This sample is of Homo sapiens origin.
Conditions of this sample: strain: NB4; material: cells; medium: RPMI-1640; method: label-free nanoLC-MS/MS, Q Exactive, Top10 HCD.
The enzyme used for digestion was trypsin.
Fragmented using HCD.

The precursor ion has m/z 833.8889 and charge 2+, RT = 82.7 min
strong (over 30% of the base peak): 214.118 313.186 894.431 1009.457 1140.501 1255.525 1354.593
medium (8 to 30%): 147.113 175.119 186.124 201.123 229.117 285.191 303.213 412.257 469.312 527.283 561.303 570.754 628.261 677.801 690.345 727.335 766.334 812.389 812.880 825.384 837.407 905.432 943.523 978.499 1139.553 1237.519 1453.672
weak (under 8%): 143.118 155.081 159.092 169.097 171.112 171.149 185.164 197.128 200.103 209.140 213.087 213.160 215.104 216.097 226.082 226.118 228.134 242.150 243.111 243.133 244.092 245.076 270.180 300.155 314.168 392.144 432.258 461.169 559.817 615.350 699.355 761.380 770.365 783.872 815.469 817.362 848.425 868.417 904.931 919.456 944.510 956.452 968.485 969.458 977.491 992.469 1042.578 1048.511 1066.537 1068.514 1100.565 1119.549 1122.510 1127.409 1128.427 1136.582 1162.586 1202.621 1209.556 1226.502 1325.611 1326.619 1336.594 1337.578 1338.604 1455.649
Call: (carb)-GLVVDMDGFEEERK
Certainty: 99%
Monoisotopic mass: 1665.7668 Da | Precursor mass error: -2.2 ppm | Share of listed intensity explained: 65% | Cleavages seen: 13 of 13 | Source protein: Alanine--tRNA ligase, cytoplasmic (AARS1, P49588) | Species: Homo sapiens | Measured neutral mass: 1665.763 Da | Order taken from the database: none
Fragment annotation: y1 at 147.113 | y2 at 303.213 | y3 at 432.258 | y4 at 561.303 | y5 at 690.345 | y6 at 837.407 | y7 at 894.431 | y8 at 1009.457 | y9 at 1140.501 | y9²⁺ at 570.754 | y10 at 1255.525 | y10²⁺ at 628.261 | y11 at 1354.593 | y11²⁺ at 677.801 | y12 at 1453.672 | y12²⁺ at 727.335 | y13²⁺ at 783.872 | b2 at 214.118 | b3 at 313.186 | b4 at 412.257 | b5 at 527.283 | y10-H2O at 1237.519 | y11-H2O at 1336.594 | y11-NH3 at 1337.578 | a2 at 186.124 | a3 at 285.191 | precursor-NH3²⁺ at 825.384 | internal-LV-CO at 185.164 | internal-LV at 213.160 | internal-VD at 215.104 | internal-VDMD at 461.169